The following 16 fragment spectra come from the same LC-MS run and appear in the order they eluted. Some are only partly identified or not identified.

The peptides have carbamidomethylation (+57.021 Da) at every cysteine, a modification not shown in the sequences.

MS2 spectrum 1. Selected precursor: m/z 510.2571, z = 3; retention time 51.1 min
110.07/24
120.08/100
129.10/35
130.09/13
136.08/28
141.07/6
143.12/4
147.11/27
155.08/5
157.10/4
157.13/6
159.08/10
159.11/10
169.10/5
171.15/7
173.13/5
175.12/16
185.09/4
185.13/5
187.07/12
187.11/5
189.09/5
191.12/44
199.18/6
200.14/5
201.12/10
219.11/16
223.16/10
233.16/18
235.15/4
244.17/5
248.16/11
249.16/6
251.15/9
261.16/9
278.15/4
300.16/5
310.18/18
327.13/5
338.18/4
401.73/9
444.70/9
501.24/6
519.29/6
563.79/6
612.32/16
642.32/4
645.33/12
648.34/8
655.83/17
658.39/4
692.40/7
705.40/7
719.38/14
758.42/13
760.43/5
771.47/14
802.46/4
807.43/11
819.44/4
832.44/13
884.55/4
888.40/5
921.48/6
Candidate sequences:
- AFSPNDHTVHIYK	99%
Annotated peaks: 110.07 immonium H; 120.08 immonium F; 129.10 y(1)-H2O+; 130.09 y(1)-NH3+; 136.08 immonium Y; 147.11 y(1)+; 157.10 internal-SP-CO; 173.13 internal-TV-CO; 185.09 internal-SP; 191.12 a(2)+; 201.12 internal-TV; 219.11 b(2)+; 223.16 internal-HI-CO; 251.15 internal-HI; 278.15 a(3)+; 310.18 y(2)+; 327.13 internal-PND; 338.18 internal-HTV; 563.79 y(9)++; 612.32 y(10)++; 655.83 y(11)++; 760.43 y(6)+

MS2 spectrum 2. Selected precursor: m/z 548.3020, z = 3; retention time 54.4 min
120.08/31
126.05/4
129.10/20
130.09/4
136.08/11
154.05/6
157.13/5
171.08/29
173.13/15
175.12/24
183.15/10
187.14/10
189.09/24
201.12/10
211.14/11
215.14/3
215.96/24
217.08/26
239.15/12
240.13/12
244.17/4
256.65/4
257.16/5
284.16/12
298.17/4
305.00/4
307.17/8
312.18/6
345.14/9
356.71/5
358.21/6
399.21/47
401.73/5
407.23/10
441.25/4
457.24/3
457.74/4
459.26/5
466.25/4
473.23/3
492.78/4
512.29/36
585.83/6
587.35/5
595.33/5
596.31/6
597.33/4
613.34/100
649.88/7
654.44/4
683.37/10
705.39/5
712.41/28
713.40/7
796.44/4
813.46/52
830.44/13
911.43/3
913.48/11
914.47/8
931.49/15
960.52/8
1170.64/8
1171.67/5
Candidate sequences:
- SEQKPLFTVTLN(deam)HK	80%
Annotated peaks: 120.08 immonium F; 129.10 y(1)-H2O+; 130.09 y(1)-NH3+; 173.13 internal-TV-CO; 183.15 internal-PL-CO; 187.14 internal-TL-CO; 189.09 a(2)+; 201.12 internal-TV; 211.14 internal-PL; 215.14 internal-TL; 217.08 b(2)+; 298.17 y(5)-H2O++; 345.14 b(3)+; 356.71 y(6)++; 358.21 internal-PLF; 407.23 y(7)++; 457.24 b(8)-H2O++; 457.74 b(8)-NH3++; 459.26 internal-PLFT; 466.25 b(8)++; 473.23 b(4)+; 585.83 y(10)++; 595.33 y(5)-H2O+; 596.31 y(5)-NH3+; 613.34 y(5)+; 649.88 y(11)++; 683.37 b(6)+; 705.39 y(12)-NH3++; 813.46 y(7)+; 830.44 b(7)+; 913.48 b(8)-H2O+; 914.47 b(8)-NH3+; 931.49 b(8)+; 960.52 y(8)+; 1170.64 y(10)+

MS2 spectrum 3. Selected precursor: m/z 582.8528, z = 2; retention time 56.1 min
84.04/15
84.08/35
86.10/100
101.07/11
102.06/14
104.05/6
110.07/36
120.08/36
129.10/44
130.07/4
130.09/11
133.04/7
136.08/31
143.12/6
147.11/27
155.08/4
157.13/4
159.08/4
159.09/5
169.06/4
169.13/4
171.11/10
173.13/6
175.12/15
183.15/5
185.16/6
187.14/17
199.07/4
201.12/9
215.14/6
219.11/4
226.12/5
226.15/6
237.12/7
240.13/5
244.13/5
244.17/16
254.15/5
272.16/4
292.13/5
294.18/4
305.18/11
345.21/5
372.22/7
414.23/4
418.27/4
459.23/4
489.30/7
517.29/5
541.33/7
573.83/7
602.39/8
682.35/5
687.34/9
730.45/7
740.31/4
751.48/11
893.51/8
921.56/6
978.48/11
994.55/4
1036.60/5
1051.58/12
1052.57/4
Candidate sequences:
- KN(deam)GIPLPVTPK	90%
Annotated peaks: 84.08 immonium K-NH3; 86.10 immonium L/I; 129.10 y(1)-H2O+; 130.09 y(1)-NH3+; 147.11 y(1)+; 226.12 b(2)-H2O+; 226.15 y(2)-H2O+; 244.13 b(2)+; 244.17 y(2)+; 345.21 y(3)+; 414.23 b(4)+; 541.33 y(5)+; 1036.60 y(10)+

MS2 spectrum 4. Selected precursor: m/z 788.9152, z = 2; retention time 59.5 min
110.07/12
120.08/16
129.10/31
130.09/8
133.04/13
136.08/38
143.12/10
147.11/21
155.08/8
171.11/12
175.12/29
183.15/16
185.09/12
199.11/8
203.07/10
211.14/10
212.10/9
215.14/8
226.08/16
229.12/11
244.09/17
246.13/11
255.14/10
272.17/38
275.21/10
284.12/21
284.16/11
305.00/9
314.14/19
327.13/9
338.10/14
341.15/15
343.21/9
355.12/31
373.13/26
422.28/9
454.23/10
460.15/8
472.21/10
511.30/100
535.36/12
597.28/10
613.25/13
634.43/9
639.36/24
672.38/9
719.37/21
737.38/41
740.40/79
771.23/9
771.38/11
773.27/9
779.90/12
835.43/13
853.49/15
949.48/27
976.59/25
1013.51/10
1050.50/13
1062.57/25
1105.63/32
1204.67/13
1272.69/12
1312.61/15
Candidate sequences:
- SDTPILNYQLQQR with an M+1 precursor	90%
Annotated peaks: 136.08 immonium Y; 175.12 y(1)+; 203.07 b(2)+; 672.38 y(5)+; 779.90 precursor-NH3++; 835.43 y(6)+; 949.48 y(7)+; 1062.57 y(8)+; 1272.69 y(10)+

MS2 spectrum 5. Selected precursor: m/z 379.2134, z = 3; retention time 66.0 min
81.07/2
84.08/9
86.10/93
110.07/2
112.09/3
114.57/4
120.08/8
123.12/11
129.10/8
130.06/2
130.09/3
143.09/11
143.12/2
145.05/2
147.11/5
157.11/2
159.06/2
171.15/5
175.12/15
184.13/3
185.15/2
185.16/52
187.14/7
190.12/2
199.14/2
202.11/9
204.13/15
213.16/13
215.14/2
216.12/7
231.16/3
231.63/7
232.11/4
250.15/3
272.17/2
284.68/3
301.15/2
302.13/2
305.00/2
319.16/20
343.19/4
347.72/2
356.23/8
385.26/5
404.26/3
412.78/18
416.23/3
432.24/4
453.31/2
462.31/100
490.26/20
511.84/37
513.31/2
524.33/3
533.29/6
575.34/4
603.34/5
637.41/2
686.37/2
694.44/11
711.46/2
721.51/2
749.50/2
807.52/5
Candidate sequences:
- RWFITIN(deam)GK	99%
Annotated peaks: 84.08 immonium K-NH3; 86.10 immonium L/I; 112.09 immonium R-NH3; 120.08 immonium F; 129.10 y(1)-H2O+; 130.09 y(1)-NH3+; 147.11 y(1)+; 204.13 y(2)+; 302.13 y(3)-NH3+; 319.16 y(3)+; 343.19 b(2)+; 432.24 y(4)+; 490.26 b(3)+; 533.29 y(5)+; 575.34 a(4)+; 603.34 b(4)+; 686.37 b(5)-H2O+

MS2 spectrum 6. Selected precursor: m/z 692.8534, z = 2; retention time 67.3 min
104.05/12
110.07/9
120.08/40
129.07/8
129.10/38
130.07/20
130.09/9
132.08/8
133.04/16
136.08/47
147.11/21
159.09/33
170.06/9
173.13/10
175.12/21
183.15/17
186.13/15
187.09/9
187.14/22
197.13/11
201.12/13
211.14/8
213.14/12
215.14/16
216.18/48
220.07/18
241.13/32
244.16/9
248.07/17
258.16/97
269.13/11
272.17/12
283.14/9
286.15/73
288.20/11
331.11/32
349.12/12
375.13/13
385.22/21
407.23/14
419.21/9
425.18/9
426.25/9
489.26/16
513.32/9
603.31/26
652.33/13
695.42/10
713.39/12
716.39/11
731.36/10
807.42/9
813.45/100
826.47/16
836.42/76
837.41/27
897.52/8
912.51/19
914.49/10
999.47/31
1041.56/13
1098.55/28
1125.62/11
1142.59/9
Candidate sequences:
- WVVYPSYGIGDK with an M+1 precursor	99%
Annotated peaks: 129.10 y(1)-H2O+; 130.09 y(1)-NH3+; 136.08 immonium Y; 147.11 y(1)+; 159.09 immonium W; 258.16 a(2)+; 286.15 b(2)+; 385.22 b(3)+; 489.26 y(5)+; 652.33 y(6)+; 836.42 y(8)+; 999.47 y(9)+; 1098.55 y(10)+

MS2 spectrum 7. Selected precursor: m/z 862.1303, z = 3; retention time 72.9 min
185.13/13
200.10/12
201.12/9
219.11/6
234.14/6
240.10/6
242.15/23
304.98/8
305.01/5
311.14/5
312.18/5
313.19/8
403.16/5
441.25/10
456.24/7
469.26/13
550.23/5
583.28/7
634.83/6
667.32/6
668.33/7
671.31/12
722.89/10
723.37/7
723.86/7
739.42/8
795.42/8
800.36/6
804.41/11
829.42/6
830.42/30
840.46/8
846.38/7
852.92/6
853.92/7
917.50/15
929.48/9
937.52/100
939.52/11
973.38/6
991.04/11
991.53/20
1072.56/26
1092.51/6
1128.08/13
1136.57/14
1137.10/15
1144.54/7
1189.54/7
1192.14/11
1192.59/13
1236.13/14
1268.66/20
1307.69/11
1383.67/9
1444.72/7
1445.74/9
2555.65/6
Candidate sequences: unknown

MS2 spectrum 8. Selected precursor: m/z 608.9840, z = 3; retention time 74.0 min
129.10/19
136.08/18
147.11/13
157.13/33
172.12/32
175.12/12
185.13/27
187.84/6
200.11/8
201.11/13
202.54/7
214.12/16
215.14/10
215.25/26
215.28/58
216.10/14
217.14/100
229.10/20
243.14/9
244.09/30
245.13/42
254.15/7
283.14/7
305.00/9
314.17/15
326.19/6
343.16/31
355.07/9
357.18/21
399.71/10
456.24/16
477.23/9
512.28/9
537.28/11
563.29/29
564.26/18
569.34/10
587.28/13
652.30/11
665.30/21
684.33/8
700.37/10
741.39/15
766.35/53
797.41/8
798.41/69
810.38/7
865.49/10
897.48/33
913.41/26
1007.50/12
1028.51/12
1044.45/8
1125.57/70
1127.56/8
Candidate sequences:
- MLVNELPMVGGATHLDK	99%
Annotated peaks: 129.10 y(1)-H2O+; 147.11 y(1)+; 214.12 internal-VGG; 217.14 a(2)+; 245.13 b(2)+; 326.19 b(3)-H2O+; 343.16 internal-VNE; 357.18 internal-NEL; 399.71 y(8)++; 456.24 internal-LVNE; 512.28 y(4)+; 563.29 y(11)++; 587.28 b(5)+; 700.37 b(6)+; 741.39 y(7)+; 797.41 b(7)+; 798.41 y(8)+; 897.48 y(9)+; 1028.51 y(10)+; 1125.57 y(11)+

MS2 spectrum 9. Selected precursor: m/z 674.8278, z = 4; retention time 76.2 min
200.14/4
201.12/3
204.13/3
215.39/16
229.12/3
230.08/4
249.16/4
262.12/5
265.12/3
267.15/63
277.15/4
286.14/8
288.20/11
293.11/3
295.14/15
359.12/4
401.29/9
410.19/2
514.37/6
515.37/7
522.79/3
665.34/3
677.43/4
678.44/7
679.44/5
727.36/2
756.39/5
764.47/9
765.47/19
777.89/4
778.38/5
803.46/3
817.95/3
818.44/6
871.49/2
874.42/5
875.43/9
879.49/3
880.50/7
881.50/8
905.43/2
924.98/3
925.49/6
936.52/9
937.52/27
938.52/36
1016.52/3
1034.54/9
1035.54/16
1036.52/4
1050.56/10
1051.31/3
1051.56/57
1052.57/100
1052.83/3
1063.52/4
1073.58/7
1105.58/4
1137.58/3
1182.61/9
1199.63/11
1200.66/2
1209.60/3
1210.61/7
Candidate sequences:
- YEELLTIDYTFDFPQHHDIIGK with an M+2 precursor	25%
Annotated peaks: 204.13 y(2)+; 265.12 a(2)+; 293.11 b(2)+; 522.79 y(9)++; 727.36 y(12)++; 777.89 y(13)++

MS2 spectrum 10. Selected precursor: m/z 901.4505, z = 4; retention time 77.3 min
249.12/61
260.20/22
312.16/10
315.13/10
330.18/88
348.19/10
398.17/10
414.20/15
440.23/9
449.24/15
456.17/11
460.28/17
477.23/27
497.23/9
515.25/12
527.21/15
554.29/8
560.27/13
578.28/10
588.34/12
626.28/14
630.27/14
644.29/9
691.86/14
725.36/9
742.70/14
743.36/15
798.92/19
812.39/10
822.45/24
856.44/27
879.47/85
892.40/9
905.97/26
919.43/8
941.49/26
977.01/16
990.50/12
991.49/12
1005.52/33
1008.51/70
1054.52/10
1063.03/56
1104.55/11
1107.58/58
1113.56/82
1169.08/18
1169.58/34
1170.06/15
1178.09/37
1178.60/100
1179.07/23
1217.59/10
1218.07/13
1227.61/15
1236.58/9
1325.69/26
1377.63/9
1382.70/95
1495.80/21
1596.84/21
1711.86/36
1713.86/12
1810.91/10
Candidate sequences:
- FTVETNGAAVDTLGFAVEGPHQAEIKCRDLGNGK with an M+1 precursor	40%
- FTVETN(deam)GAAVDTLGFAVEGPHQAEIKCRDLGNGK	20%
Annotated peaks, taking the likeliest candidate: 249.12 b(2)+; 330.18 b(3)-H2O+; 348.19 b(3)+; 449.24 a(4)+; 477.23 b(4)+; 560.27 b(5)-H2O+; 578.28 b(5)+; 742.70 y(20)+++; 919.43 y(8)+; 990.50 b(10)+; 1104.55 y(20)-H2O++; 1113.56 y(20)++; 1382.70 y(26)-H2O++

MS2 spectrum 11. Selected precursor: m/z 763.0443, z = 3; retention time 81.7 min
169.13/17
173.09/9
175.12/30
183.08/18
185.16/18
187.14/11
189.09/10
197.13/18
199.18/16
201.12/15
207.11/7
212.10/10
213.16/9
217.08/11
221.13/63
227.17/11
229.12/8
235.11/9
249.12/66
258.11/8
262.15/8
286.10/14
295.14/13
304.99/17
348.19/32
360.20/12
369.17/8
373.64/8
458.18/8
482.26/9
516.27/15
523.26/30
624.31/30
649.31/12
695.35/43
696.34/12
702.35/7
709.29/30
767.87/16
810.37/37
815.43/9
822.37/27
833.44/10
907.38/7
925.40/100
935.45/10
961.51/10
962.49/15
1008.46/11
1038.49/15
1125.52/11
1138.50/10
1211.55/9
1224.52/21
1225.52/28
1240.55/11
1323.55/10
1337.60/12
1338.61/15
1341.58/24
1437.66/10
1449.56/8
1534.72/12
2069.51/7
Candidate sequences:
- TFVVTN(deam)GLITDSIDDATYNAR	90%
Annotated peaks: 173.09 internal-AT; 175.12 y(1)+; 189.09 internal-TN(deam)-CO; 199.18 internal-LI-CO; 201.12 internal-VT; 217.08 internal-TN(deam); 221.13 a(2)+; 227.17 internal-LI; 229.12 internal-ID; 249.12 b(2)+; 348.19 b(3)+; 360.20 y(3)+; 523.26 y(4)+; 624.31 y(5)+; 695.35 y(6)+; 702.35 b(7)-H2O+; 810.37 y(7)+; 815.43 b(8)-H2O+; 833.44 b(8)+; 907.38 y(8)-H2O+; 925.40 y(8)+; 1038.49 y(9)+; 1125.52 y(10)+; 1240.55 y(11)+; 1341.58 y(12)+

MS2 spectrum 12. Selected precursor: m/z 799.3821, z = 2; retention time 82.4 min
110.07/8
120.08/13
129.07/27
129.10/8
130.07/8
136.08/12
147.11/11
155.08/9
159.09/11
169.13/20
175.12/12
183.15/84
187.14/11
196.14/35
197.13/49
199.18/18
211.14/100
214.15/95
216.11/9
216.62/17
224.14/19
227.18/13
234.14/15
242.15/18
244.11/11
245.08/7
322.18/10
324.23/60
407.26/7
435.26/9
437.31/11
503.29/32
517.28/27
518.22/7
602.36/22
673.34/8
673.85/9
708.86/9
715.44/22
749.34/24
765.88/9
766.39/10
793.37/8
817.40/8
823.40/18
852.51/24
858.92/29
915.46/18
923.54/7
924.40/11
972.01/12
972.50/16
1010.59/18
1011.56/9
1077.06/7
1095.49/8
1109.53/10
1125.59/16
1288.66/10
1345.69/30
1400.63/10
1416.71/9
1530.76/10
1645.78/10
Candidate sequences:
- VPGTFDYWNPWSK with an M+1 precursor	99%
Annotated peaks: 120.08 immonium F; 129.10 y(1)-H2O+; 136.08 immonium Y; 147.11 y(1)+; 159.09 immonium W; 169.13 a(2)+; 197.13 b(2)+; 234.14 y(2)+; 517.28 y(4)+; 749.34 y(12)++; 817.40 y(6)+; 1095.49 y(8)+; 1400.63 y(11)+

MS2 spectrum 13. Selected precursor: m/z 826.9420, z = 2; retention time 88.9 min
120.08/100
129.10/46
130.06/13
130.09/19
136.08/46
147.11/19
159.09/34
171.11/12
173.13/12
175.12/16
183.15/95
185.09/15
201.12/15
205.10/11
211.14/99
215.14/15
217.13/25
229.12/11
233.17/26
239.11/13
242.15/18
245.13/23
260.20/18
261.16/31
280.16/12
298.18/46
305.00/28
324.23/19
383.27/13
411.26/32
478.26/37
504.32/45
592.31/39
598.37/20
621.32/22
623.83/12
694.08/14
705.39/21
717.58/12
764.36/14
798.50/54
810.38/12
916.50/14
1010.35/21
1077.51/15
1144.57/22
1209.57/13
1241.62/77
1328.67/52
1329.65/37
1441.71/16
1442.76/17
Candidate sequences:
- IPISPYEFLNPSFK with an M+1 precursor	99%
Annotated peaks: 120.08 immonium F; 129.10 y(1)-H2O+; 130.09 y(1)-NH3+; 136.08 immonium Y; 147.11 y(1)+; 173.13 internal-IS-CO; 183.15 a(2)+; 185.09 internal-SP; 201.12 internal-IS; 211.14 b(2)+; 233.17 internal-FL-CO; 261.16 internal-FL; 280.16 internal-PIS-H2O; 298.18 internal-PIS; 324.23 b(3)+; 383.27 a(4)+; 411.26 b(4)+; 478.26 y(4)+; 592.31 y(5)+; 621.32 y(10)++; 705.39 y(6)+; 764.36 internal-PYEFLN; 1144.57 y(9)+; 1241.62 y(10)+; 1328.67 y(11)+; 1441.71 y(12)+

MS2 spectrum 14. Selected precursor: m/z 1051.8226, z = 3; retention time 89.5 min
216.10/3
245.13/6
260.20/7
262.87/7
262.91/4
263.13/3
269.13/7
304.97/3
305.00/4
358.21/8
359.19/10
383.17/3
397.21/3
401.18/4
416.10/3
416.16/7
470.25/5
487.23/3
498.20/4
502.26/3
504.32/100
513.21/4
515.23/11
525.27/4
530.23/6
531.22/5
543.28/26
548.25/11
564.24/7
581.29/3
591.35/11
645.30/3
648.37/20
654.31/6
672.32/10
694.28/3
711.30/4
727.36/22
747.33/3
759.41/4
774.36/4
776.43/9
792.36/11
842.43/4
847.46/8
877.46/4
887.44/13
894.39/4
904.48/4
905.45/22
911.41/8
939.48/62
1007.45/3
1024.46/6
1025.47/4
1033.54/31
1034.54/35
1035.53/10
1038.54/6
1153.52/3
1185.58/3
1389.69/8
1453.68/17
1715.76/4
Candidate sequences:
- NASNYFAEIEQSAFNPANM(ox)VPGIEPSPDK	90%
Annotated peaks: 245.13 a(3)+; 359.19 y(3)+; 397.21 internal-PGIE; 470.25 y(9)++; 525.27 y(5)-H2O+; 543.28 y(5)+; 581.29 internal-PGIEPS; 654.31 y(6)-H2O+; 672.32 y(6)+; 842.43 y(8)+; 939.48 y(9)+; 1038.54 y(10)+; 1185.58 y(11)+

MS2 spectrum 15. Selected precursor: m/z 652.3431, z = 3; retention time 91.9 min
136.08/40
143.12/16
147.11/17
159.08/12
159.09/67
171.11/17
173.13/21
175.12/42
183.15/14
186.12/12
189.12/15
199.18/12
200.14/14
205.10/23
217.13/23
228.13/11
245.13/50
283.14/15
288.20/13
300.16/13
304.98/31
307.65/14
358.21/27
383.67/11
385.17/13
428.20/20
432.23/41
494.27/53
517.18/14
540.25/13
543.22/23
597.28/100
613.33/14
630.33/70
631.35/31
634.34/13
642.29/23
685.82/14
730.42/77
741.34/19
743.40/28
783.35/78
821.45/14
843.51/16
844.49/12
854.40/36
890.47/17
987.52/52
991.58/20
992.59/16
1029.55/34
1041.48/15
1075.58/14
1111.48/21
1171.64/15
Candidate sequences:
- KGLNFAVLADAAWGAYMR with an M+1 precursor	99%
Annotated peaks: 136.08 immonium Y; 143.12 internal-GL-CO; 159.09 immonium W; 171.11 internal-GL; 175.12 y(1)+; 186.12 b(2)+; 200.14 internal-LN-CO; 228.13 internal-LN; 300.16 internal-LAD; 383.67 y(6)-NH3++; 540.25 y(4)+; 597.28 y(5)+; 613.33 b(6)-H2O+; 631.35 b(6)+; 730.42 b(7)+; 743.40 b(15)++; 783.35 y(6)+; 843.51 b(8)+; 854.40 y(7)+; 1029.55 b(10)+; 1111.48 y(10)+; 1171.64 b(12)+

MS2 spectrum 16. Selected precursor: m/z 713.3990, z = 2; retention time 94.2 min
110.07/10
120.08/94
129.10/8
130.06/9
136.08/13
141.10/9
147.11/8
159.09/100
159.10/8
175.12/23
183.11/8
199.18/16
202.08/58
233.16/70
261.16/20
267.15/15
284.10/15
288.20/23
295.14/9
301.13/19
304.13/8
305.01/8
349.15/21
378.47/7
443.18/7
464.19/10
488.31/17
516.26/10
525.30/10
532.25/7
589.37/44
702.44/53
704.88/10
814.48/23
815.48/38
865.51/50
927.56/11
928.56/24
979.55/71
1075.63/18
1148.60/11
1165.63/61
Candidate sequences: unassigned

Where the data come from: Peptides were generated by digestion with trypsin. Which instrument and fragmentation? Q Exactive HF-X and HCD.